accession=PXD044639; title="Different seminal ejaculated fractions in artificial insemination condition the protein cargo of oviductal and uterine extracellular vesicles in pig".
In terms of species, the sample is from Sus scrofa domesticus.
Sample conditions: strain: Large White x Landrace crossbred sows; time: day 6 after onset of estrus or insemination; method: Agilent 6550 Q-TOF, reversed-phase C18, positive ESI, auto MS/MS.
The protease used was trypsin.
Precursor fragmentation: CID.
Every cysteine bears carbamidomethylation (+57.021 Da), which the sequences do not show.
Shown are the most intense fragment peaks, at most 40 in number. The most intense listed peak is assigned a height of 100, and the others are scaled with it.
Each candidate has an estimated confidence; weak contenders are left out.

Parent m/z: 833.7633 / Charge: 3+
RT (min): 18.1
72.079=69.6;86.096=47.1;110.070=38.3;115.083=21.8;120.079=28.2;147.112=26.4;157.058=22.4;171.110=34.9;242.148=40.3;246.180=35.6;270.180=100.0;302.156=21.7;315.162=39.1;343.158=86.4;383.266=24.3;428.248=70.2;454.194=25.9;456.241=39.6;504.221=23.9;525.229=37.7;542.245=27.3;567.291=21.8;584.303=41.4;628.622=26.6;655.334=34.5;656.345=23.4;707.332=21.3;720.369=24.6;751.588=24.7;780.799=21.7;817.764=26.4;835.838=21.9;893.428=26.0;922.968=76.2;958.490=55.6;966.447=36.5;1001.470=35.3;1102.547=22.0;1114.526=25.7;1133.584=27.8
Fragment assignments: imm. V = 72.079; imm. L/I = 86.096; imm. H = 110.070; y2-NH3++ = 115.083; y1 = 147.112; b2 = 171.110; internal IQ = 242.148; y2 = 246.180; a4 = 315.162; b4 = 343.158; a5 = 428.248; b5 = 456.241; y11++ = 567.291; b6 = 584.303; b7 = 655.334; y18++ = 922.968; y19++ = 958.490; y11 = 1133.584
Top hit: LGGDIQAPDLDISAPGVHVEGPDVK (0.90)
Formula: C109H175N29O38
Monoisotopic mass: 2498.2653 Da
Error: +1.1 ppm
Matched intensity: 55%
Cleavages seen: 8 of 24
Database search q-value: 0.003
Measured neutral mass: 2498.268 Da
Order not fixed by the main ion series: L1-G2, G3-D4, P8-A14, P15-D23